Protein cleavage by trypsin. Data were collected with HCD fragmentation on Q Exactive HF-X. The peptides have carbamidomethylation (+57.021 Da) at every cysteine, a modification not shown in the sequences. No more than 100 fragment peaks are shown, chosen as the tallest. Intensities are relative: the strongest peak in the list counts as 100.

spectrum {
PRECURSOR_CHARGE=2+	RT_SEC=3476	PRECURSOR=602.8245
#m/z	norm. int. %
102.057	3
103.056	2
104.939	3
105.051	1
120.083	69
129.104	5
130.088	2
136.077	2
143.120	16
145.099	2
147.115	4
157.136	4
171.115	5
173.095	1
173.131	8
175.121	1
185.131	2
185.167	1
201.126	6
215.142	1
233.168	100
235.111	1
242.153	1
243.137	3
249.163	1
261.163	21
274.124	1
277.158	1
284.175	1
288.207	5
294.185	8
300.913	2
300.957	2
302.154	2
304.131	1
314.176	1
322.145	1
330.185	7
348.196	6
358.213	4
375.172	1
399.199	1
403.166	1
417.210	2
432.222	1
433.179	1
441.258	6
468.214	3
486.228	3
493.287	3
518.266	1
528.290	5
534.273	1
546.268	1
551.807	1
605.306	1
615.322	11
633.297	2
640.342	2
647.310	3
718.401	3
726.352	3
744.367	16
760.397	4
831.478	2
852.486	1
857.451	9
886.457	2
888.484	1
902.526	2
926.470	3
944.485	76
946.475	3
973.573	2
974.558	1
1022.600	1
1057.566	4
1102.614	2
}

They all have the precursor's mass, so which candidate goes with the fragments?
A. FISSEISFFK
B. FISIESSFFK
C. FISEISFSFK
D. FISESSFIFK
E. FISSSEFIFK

B
b and y ions that find a matching peak: 9 for A, 11 for B, 9 for C, 7 for D and 7 for E.

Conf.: very high, 99%
Annotation: 102.057 immonium E, 120.083 immonium F, 129.104 y1-H2O, 130.088 y1-NH3, 147.115 y1, 173.131 int IS-CO, 201.126 int IS, 215.142 int IE-CO, 233.168 a2, 235.111 int SF, 243.137 int IE, 261.163 b2, 277.158 y2-NH3, 294.185 y2, 304.131 int SSF-H2O, 322.145 int SSF, 330.185 b3-H2O, 348.196 b3, 441.258 y3, 528.290 y4, 615.322 y5, 726.352 y6-H2O, 744.367 y6, 857.451 y7, 926.470 y8-H2O, 944.485 y8, 1057.566 y9
Likely interfering peptide: GLEGSFIEAALTMKPNK, charge 3, m/z 602.66; its peaks: 171.115 b2, 358.213 y3, 718.401 y6, 902.526 y8, 1102.614 y10